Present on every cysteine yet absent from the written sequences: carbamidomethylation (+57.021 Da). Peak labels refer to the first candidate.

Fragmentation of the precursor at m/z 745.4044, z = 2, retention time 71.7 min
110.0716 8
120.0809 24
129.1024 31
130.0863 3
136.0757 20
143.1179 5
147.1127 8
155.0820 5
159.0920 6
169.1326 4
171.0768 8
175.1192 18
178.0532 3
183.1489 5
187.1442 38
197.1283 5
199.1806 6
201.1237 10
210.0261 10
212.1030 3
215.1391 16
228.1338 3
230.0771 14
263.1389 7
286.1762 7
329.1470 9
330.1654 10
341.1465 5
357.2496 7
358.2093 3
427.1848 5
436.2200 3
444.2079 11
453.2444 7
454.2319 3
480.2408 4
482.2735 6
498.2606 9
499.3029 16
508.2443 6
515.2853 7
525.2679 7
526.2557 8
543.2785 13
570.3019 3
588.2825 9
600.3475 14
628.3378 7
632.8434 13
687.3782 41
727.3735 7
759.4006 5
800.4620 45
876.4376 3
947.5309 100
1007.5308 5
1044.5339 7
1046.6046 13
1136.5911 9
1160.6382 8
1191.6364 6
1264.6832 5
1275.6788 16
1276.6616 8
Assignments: y1 at 175.1192, y4 at 499.3029, y5 at 600.3475, y6 at 687.3782, y7 at 800.4620, y8 at 947.5309, y9 at 1046.6046, y10 at 1160.6382, y11 at 1275.6788, b2 at 215.1391, b3 at 330.1654, b4 at 444.2079, b5 at 543.2785, y4-NH3 at 482.2735, y9-NH3^2+ at 515.2853, b2-H2O at 197.1283, b4-NH3 at 427.1848, b5-H2O at 525.2679, b5-NH3 at 526.2557, a2 at 187.1442, int(LS) at 201.1237, int(PN) at 212.1030, int(NL) at 228.1338, int(DN) at 230.0771, int(DNV) at 329.1470, immonium F at 120.0809
Candidates, best first:
1. TLDNVFLSTPNLR	0.99
Protein's organism: Homo sapiens
Measured neutral mass: 1488.794 Da
Residues the ladder does not order: T1-L2, P10-L12

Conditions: Organism(s): Homo sapiens. Fragmentation type: HCD.